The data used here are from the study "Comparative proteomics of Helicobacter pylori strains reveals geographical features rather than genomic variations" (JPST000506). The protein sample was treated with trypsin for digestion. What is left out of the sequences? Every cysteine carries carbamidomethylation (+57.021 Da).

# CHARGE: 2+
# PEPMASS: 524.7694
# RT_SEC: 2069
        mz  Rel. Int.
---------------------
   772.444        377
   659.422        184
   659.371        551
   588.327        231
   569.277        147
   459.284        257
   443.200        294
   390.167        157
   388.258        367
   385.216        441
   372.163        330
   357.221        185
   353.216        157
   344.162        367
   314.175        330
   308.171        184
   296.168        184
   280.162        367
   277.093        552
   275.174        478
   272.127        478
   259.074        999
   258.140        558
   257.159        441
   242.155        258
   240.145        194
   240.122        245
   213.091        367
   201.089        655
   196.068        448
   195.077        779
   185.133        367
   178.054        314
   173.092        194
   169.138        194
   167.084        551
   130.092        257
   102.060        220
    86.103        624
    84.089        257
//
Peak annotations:
- 259.074: b2-H2O
- 258.140: y2-NH3
- 659.371: y6
- 275.174: y2
- 257.159: y2-H2O
- 772.444: y7
- 388.258: y3
- 372.163: b3-H2O
- 443.200: b4-H2O
- 459.284: y4
- 588.327: y5
- 390.167: b3
Best candidate: EM[+15.9949]LAEAIQK
Probability correct: 50%
Also possible: EM[+15.9949]IAEAIQK (prob. 50%)
I/L variants: identical fragment masses.
Measured neutral mass: 1047.524 Da